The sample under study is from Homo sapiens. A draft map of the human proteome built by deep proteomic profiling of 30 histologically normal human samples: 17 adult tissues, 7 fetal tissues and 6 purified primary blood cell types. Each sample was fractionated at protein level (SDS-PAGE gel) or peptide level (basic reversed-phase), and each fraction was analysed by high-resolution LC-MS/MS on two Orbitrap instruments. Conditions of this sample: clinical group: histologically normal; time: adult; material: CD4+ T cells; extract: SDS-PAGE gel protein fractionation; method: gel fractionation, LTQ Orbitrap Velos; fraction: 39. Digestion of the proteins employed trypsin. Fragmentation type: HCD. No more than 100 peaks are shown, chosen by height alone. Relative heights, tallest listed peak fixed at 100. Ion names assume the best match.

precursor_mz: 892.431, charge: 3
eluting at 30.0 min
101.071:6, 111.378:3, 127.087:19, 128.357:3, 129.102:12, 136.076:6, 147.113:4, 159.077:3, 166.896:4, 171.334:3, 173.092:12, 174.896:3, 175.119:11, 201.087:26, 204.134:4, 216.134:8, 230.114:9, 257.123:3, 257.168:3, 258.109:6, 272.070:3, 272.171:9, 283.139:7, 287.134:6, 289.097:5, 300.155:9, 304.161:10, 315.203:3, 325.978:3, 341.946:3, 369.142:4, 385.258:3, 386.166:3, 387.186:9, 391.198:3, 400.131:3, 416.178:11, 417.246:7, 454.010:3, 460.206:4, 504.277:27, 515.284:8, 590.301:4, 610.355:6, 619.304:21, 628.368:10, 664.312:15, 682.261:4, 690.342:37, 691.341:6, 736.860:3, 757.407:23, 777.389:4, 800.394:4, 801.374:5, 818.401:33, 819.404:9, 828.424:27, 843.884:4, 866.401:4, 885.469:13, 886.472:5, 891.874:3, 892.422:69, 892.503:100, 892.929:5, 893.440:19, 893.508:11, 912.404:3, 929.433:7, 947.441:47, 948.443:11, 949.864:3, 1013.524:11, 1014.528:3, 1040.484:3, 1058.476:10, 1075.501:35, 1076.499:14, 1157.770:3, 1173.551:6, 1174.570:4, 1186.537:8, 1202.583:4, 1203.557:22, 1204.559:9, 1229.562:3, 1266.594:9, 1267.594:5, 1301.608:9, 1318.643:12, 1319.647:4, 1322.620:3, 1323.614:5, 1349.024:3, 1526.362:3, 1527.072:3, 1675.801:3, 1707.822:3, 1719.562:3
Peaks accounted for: precursor^3 892.422; y8 947.441; y6 690.342; y9 1075.501; y7 818.401; y4 504.277; b2 201.087; b7 757.407; y10 1203.557; y5 619.304; y9 isotope 1076.499; b8 885.469; a2 173.092; y8 isotope 948.443; y1 175.119; b9 1013.524; y2 304.161; b6 628.368; y9-NH3 1058.476; b4 387.186; b3 300.155; y10 isotope 1204.559; y7 isotope 819.404; internal EQ-CO 230.114; b11 1301.608; b5 515.284; y10-NH3 1186.537; internal SK 216.134; y3 417.246; b15^2 929.433; y6 isotope 691.341; y2-NH3 287.134; imm(Q) 101.071; b10 1173.551; internal EQ 258.109; b6-H2O 610.355; internal QC[Carbamidomethyl] 289.097; b8 isotope 886.472; y7-NH3 801.374; y7-H2O 800.394; internal VSK 315.203; internal EQQ 386.166; b12^2 736.860; internal QQ 257.123; b9 isotope 1014.528
Best candidate: AEVSKLEQQC[Carbamidomethyl]QK[Carbamyl]QQEQADSLER
Match confidence: confident
Not ruled out: none
Mods: carbamidomethylation on C10 and carbamylation on K12; Calculated monoisotopic mass: 2674.2617 Da; Explained intensity: 60%; Bond coverage: 20 of 21; Order taken from the database: A1-E2